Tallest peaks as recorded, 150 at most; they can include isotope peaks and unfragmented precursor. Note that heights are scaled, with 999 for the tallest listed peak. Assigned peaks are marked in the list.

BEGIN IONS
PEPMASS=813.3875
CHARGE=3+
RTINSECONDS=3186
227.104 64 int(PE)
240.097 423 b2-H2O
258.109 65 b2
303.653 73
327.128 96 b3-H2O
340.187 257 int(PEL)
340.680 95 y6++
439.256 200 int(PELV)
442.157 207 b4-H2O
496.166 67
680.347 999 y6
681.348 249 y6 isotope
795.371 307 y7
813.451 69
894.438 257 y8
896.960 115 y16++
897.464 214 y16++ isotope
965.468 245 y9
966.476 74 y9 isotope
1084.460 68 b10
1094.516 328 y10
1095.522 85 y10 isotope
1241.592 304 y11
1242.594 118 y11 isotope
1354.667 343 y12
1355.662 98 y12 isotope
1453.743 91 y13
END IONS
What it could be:
1) EQSDADPELVLFEAVDPAEAHR: 90%
Mods: none; Formula: C105H160N28O39; Theoretical neutral mass: 2437.1397 Da; Precursor mass error: +0.4 ppm; Matched intensity: 96%; Bonds covered: 10 of 21; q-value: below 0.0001; Precursor neutral mass: 2437.141 Da; Order not fixed by the main ion series: E1-Q2, S3-D6, P7-L9, P17-R22

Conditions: Material from Amycolatopsis mediterranei S699 was analysed. Conditions of this sample: material: cells. The proteins were cleaved with trypsin. Which instrument? Q Exactive.